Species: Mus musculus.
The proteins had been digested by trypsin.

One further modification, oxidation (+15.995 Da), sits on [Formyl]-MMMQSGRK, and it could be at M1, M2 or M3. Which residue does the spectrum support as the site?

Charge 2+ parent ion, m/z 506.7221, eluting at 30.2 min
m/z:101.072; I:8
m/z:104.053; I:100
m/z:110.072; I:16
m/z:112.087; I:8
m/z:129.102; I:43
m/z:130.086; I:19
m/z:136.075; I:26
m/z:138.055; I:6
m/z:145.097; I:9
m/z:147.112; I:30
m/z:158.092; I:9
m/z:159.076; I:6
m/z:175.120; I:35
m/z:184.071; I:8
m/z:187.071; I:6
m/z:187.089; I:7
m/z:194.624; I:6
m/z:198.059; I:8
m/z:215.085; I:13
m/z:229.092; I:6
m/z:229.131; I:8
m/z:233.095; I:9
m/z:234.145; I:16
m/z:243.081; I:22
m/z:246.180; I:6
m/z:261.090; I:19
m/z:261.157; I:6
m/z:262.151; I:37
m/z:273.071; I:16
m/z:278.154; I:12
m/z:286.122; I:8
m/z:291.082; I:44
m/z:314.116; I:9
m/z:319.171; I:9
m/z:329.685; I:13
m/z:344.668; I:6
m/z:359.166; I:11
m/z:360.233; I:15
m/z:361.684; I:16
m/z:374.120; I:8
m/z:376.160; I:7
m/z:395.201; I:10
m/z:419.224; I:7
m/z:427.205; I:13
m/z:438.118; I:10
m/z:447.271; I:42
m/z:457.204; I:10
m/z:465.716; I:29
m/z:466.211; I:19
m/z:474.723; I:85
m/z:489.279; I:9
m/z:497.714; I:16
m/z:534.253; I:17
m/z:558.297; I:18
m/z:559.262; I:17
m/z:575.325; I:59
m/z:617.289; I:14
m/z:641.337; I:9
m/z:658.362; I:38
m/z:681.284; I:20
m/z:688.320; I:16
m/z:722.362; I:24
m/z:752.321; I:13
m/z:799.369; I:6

The peptide is [Formyl]-MMM[Oxidation]QSGRK; the site is M3. M3, not M2, is consistent with b2 at 291.082, y6^2+ at 361.684 and y6 at 722.362. The observation of b2 at 291.082, y6^2+ at 361.684 and y6 at 722.362 is consistent with M3 and inconsistent with M1.

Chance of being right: 0.90
Fragment assignments: 104.053 (immonium M), 474.723 (precursor-CH4SO^2+), 575.325 (y5), 291.082 (b2), 129.102 (y1-H2O), 447.271 (y4), 658.362 (y6-CH4SO), 147.112 (y1), 722.362 (y6), 130.086 (y1-NH3), 558.297 (y5-NH3), 273.071 (b2-H2O), 497.714 (precursor-H2O^2+), 361.684 (y6^2+), 360.233 (y3), 329.685 (y6-CH4SO^2+), 427.205 (y7^2+), 438.118 (b3), 112.087 (immonium R-NH3), 101.072 (immonium Q), 374.120 (b3-CH4SO)